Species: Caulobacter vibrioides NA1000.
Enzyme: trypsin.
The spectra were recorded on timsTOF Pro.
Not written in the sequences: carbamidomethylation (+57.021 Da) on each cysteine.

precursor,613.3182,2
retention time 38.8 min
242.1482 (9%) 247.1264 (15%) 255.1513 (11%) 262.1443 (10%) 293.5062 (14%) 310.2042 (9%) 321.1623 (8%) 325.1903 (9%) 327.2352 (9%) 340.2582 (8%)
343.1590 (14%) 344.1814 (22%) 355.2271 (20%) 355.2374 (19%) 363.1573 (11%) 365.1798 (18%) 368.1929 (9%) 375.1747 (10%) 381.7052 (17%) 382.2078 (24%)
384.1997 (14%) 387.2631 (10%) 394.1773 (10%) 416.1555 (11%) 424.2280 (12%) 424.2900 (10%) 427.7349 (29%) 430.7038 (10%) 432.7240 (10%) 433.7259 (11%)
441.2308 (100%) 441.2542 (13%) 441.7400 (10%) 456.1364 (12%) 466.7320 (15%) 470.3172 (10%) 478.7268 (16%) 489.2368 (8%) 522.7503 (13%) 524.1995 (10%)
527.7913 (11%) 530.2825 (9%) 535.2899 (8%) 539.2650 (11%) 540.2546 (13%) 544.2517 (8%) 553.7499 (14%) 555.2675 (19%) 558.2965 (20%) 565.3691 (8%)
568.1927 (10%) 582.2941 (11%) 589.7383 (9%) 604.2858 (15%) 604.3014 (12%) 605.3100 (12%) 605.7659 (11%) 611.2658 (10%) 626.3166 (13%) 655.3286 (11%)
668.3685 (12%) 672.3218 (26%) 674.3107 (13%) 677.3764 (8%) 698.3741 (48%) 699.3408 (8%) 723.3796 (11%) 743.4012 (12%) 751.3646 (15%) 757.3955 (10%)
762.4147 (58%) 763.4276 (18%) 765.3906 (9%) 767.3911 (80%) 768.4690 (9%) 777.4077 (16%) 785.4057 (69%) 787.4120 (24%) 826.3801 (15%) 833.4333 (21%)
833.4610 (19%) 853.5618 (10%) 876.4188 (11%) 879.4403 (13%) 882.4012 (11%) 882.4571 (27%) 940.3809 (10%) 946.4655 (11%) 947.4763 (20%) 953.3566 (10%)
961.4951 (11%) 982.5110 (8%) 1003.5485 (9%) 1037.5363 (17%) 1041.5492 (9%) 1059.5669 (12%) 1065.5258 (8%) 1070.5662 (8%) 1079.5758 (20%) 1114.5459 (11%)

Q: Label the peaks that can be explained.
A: {"247.1264": "y2", "344.1814": "y3", "441.2308": "y4", "242.1482": "b3", "355.2374": "b4", "698.3741": "b7", "785.4057": "b8", "882.4571": "b9", "767.3911": "b8-H2O", "961.4951": "b10-H2O"}

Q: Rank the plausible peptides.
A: IAGLIDDSPPVE
Estimated confidence: 99%
Lower-ranked matches: n/a

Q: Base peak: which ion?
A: m/z 441.2308: y4, the last 4 residues (PPVE), charge 1+.